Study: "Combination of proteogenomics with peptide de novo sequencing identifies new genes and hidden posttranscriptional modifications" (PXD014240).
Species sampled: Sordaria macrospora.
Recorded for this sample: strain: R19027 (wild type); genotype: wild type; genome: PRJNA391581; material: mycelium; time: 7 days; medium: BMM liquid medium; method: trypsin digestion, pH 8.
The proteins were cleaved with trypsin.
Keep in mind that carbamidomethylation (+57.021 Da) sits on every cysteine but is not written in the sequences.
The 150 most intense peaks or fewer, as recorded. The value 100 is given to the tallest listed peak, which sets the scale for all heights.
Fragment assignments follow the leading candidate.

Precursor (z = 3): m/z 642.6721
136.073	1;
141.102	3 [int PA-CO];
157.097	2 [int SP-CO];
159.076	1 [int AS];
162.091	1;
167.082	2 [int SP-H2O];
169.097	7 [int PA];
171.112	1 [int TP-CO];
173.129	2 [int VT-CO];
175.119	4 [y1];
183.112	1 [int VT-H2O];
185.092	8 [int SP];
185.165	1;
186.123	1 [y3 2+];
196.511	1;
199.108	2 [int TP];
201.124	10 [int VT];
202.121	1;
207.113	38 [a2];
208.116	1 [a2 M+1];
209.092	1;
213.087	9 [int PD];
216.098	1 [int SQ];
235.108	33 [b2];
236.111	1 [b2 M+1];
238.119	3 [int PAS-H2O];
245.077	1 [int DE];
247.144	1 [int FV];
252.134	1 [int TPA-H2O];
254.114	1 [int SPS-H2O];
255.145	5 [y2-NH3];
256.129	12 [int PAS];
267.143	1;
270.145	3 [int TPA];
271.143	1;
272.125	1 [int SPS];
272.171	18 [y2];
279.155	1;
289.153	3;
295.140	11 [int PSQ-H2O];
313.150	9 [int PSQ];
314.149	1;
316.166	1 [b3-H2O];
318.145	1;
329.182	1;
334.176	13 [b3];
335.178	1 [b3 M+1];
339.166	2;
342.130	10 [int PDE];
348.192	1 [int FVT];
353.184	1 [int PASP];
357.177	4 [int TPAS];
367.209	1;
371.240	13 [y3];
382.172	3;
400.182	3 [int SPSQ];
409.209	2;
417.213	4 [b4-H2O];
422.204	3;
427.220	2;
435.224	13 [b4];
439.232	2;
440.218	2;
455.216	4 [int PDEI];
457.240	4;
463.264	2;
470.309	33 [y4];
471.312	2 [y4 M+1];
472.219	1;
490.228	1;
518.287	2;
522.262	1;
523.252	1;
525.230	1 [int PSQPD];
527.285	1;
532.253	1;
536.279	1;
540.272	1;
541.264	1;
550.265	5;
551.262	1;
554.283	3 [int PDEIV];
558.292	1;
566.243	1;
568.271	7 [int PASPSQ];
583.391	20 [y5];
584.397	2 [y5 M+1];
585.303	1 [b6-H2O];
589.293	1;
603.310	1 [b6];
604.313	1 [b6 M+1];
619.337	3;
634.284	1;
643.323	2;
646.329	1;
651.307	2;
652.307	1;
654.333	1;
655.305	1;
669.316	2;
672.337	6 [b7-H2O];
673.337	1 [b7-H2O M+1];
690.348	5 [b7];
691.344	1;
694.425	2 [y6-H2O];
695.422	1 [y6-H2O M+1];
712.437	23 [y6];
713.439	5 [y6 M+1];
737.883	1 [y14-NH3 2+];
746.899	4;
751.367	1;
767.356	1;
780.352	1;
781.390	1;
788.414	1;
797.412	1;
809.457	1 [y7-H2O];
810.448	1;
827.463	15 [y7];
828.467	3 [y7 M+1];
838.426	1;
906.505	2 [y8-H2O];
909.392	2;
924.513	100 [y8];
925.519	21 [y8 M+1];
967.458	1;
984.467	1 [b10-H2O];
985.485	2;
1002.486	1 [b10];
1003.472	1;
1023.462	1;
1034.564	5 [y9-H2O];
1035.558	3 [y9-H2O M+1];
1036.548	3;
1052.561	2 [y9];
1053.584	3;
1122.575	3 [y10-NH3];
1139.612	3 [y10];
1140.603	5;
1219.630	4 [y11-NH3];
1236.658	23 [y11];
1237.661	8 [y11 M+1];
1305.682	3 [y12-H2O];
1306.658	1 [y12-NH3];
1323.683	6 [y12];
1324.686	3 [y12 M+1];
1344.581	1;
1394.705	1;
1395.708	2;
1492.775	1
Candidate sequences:
* SFVTPASPSQPDEIVVPR, probability 99%
PTMs: none
Formula: C86H136N22O28
Intensity explained: 86%
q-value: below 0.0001
Residues whose order the peaks leave open: S1-F2, P5-A6